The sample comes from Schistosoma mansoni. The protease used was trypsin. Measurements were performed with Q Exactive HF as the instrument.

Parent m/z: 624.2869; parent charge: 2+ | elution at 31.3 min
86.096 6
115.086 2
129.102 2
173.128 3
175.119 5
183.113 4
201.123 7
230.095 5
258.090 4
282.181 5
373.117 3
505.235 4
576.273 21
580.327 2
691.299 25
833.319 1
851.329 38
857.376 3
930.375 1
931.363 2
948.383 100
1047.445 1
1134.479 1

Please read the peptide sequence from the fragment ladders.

The precursor has m/z 624.2869 and charge 2+, which gives a neutral mass of 1246.559 Da.

y ladder (C-terminus first), start = water + proton (19.018):
y1 175.119: +156.101 = R
y? 505.235: +330.116 = an unresolved gap
y? 576.273: +71.038 = A
y? 691.299: +115.026 = D
y? 851.329: +160.030 = C(+57.02)
y? 948.383: +97.054 = P
y? 1047.445: +99.062 = V
y? 1134.479: +87.034 = S
Remainder from the last y ion to MH+: 113.09 = L/I

Together the steps give LSVPC[Carbamidomethyl]DA{330.116}R, with each open stretch written as its mass. L stands for leucine or isoleucine, which have the same mass.

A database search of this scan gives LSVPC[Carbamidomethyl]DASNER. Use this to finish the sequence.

- SNE: calculated 330.118, observed 330.116
Total: 1246.561 Da calculated, 1246.559 Da from the precursor.

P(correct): 99%
Peak labels: 948.383 y8 | 851.329 y7 | 691.299 y6 | 576.273 y5 | 201.123 b2 | 86.096 imm L/I | 282.181 b3-H2O | 175.119 y1 | 230.095 int PC[Carbamidomethyl]-CO | 505.235 y4 | 258.090 int PC[Carbamidomethyl] | 183.113 b2-H2O | 173.128 a2 | 373.117 int PC[Carbamidomethyl]D | 931.363 y8-NH3 | 1134.479 y10 | 1047.445 y9 | 930.375 y8-H2O | 833.319 y7-H2O